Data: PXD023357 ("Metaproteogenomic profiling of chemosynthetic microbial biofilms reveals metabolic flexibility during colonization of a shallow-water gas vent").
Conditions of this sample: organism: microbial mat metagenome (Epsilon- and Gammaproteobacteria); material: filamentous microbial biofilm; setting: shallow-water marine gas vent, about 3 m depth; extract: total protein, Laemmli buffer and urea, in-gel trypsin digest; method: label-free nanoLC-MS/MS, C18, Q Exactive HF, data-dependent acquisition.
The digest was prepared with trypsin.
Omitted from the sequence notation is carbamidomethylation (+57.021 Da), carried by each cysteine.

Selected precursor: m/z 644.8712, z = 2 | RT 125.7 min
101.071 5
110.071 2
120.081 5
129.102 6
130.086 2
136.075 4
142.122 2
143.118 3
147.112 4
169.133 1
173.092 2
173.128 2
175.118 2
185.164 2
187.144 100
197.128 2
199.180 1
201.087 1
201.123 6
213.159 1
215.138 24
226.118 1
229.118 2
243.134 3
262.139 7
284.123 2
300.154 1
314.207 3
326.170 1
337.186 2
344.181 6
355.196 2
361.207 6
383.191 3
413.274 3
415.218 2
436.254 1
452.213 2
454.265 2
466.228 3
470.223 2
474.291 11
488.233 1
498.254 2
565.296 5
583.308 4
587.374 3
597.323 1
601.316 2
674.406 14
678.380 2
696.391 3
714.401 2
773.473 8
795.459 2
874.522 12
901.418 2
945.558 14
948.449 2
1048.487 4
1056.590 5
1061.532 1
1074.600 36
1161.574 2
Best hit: TIEATVSILVDK
Confidence: confident, 99%
PTMs: none | Formula: C57H101N13O20 | Calculated mass: 1287.7286 Da | Precursor mass error: -0.6 ppm | Bonds covered: 10 of 11 | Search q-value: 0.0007 | Precursor neutral mass: 1287.728 Da | Order taken from the database: T1-I2
Ion assignments: 147.112 = y1+ | 262.139 = y2+ | 361.207 = y3+ | 474.291 = y4+ | 587.374 = y5+ | 674.406 = y6+ | 773.473 = y7+ | 874.522 = y8+ | 945.558 = y9+ | 1074.600 = y10+ | 215.138 = b2+ | 344.181 = b3+ | 415.218 = b4+ | 129.102 = y1-H2O+ | 130.086 = y1-NH3+ | 1056.590 = y10-H2O+ | 197.128 = b2-H2O+ | 326.170 = b3-H2O+ | 498.254 = b5-H2O+ | 597.323 = b6-H2O+ | 187.144 = a2+ | 173.092 = internal AT | 173.128 = internal TV-CO | 185.164 = internal LV-CO | 201.087 = internal EA | 201.123 = internal TV | 213.159 = internal LV | 243.134 = internal IE | 314.207 = internal SIL | 413.274 = internal VSIL